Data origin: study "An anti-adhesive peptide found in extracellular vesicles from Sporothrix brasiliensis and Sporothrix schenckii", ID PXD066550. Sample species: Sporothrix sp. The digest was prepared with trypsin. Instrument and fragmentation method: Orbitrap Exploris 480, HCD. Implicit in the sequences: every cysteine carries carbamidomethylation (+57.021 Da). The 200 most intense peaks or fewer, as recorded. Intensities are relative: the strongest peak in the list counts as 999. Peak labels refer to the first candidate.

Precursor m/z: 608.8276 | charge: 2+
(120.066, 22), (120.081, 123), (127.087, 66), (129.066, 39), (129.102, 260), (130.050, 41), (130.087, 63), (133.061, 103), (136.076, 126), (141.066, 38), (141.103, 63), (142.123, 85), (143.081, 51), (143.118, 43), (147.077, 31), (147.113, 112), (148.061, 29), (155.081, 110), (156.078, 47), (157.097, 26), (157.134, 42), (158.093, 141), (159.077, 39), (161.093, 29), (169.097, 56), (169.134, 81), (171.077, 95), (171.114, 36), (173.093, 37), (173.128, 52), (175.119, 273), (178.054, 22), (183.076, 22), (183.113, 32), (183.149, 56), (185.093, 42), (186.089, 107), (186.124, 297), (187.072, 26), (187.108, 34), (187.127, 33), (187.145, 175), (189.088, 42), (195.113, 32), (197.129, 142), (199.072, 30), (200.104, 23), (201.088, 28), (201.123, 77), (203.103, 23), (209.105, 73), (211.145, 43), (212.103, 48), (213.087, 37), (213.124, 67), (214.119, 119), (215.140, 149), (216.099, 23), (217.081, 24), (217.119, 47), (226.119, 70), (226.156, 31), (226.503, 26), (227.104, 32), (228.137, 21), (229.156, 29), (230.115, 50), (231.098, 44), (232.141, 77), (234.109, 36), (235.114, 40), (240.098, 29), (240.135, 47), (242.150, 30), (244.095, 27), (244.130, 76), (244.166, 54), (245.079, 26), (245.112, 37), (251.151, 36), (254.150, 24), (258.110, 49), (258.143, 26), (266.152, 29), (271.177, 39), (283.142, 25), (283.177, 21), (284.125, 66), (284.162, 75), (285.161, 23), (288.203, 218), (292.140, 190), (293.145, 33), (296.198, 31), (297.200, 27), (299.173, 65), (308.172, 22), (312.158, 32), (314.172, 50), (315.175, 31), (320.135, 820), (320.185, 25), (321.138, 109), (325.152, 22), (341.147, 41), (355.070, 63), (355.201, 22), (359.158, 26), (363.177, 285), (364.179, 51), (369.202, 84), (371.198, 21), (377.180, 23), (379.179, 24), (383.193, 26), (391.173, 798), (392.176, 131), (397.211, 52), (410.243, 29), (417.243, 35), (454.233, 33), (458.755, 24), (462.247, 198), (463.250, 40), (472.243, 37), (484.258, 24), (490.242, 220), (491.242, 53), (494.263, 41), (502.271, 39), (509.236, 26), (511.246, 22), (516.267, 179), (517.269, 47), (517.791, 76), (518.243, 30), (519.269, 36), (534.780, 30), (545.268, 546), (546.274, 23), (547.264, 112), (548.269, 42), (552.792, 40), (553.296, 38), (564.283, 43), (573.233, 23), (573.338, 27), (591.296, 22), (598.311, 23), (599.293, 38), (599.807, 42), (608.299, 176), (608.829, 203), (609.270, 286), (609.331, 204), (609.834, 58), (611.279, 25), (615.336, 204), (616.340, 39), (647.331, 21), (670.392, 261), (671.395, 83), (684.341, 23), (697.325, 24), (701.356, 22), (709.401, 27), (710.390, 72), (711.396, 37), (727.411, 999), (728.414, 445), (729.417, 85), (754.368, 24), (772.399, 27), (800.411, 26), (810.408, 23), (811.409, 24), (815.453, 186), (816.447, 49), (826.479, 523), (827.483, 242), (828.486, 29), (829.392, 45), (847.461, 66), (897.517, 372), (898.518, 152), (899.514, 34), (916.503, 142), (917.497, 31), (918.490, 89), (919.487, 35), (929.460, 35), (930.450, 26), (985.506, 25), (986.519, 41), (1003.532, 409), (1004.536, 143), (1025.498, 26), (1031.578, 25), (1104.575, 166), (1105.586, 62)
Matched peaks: 175.119 is y1+ +R, 288.203 is y2+ +L, 417.243 is y3+ +E, 573.338 is y5+ +GV, 670.392 is y6+ +P, 727.411 is y7+ +G, 826.479 is y8+ +V, 897.517 is y9+ +A, 517.791 is y10++ +H, 183.076 is b2+ +[Gln->pyro-Glu]-QA, 320.135 is b3+ +H, 391.173 is b4+ +A, 490.242 is b5+ +V, 547.264 is b6+ +G, 800.411 is b9+ +PGV, 158.093 is y1-NH3+, 271.177 is y2-NH3+, 709.401 is y7-H2O+, 710.390 is y7-NH3+, 355.201 is y7-H2O++, 1025.498 is b11-NH3+, 155.081 is a2+, 292.140 is a3+, 363.177 is a4+, 462.247 is a5+, 519.269 is a6+, 608.829 is parent++, 129.102 is internal VG-CO, 143.118 is internal AV-CO, 157.097 is internal VG, 171.114 is internal AV, 209.105 is internal AH, 212.103 is internal GPG, 228.137 is internal AVG, 254.150 is internal VGP, 308.172 is internal HAV, 383.193 is internal PGVE, 293.145 is a3+ isotope, 321.138 is b3+ isotope, 364.179 is a4+ isotope, 392.176 is b4+ isotope, 463.250 is a5+ isotope, 491.242 is b5+ isotope, 548.269 is b6+ isotope, 609.331 is parent++ isotope, 609.834 is parent++ 2nd isotope, 671.395 is y6+ isotope, 711.396 is y7-NH3+ isotope, 728.414 is y7+ isotope, 729.417 is y7+ 2nd isotope, 827.483 is y8+ isotope, 828.486 is y8+ 2nd isotope, 898.518 is y9+ isotope, 899.514 is y9+ 2nd isotope
Candidate: [Gln->pyro-Glu]-QAHAVGPGVELR (0.99)
Modified residues: cyclisation to pyroglutamate on the N-terminus; Chemical formula: C53H85N17O16; Calculated mass: 1215.6360 Da; Share of listed intensity explained: 49%; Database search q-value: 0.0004; Order taken from the database: Q1-A2, G8-V9